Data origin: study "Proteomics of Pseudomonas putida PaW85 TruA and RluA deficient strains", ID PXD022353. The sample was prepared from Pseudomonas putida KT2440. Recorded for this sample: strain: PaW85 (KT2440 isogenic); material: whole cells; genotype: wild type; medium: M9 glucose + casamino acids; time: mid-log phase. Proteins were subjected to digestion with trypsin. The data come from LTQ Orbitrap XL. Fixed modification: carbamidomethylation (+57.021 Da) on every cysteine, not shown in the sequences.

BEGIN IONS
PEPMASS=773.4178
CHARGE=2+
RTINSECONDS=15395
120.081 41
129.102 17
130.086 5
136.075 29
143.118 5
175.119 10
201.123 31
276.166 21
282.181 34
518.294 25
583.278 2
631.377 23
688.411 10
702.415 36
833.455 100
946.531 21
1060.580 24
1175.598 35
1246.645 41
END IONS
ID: LSVADNIMAILETR (99%)
PTMs: none
Monoisotopic mass: 1544.8232 Da
Error: -1.4 ppm
Intensity explained: 79%
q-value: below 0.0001
From protein: Lipopolysaccharide export system ATP-binding protein LptB (lptB, Q88P99)
Organism: Pseudomonas putida
Peak labels: 175.119 is y1, 276.166 is y2, 518.294 is y4, 631.377 is y5, 702.415 is y6, 833.455 is y7, 946.531 is y8, 1060.580 is y9, 1175.598 is y10, 1246.645 is y11, 201.123 is b2, 282.181 is b3-H2O, 583.278 is b6-NH3